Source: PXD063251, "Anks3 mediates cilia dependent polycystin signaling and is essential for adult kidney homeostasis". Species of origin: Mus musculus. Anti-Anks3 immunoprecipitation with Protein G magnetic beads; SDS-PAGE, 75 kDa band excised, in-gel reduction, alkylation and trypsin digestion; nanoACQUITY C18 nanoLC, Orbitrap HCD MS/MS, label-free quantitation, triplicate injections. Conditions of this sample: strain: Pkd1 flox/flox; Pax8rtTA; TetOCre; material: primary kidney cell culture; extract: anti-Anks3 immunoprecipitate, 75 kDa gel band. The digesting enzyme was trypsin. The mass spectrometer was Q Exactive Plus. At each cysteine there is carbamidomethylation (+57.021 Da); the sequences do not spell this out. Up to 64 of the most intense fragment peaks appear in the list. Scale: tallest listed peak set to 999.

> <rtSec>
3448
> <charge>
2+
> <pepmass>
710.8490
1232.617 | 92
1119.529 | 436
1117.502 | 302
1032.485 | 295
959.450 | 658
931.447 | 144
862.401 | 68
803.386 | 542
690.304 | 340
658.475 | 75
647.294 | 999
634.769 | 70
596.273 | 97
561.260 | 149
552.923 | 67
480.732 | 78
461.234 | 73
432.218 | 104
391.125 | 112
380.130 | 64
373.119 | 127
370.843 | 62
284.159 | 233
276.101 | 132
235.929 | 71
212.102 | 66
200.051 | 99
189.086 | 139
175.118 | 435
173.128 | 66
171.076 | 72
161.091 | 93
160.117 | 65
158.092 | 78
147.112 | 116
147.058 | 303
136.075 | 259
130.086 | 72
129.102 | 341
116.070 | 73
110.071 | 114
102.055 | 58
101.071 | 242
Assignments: 101.071 [immonium Q], 102.055 [immonium E], 158.092 [y1-NH3], 161.091 [a2], 171.076 [b2-H2O], 175.118 [y1], 189.086 [b2], 284.159 [b3-H2O], 432.218 [y3], 561.260 [y4], 690.304 [y5], 803.386 [y6], 931.447 [y7], 1032.485 [y8], 1119.529 [y9], 1232.617 [y10]
Possible sequences:
1) STLSTQLEEQER, 0.99
Modified residues: none; Monoisotopic mass: 1419.6842 Da; Precursor mass error: -0.5 ppm; Share of listed intensity explained: 43%; Bonds covered: 9 of 11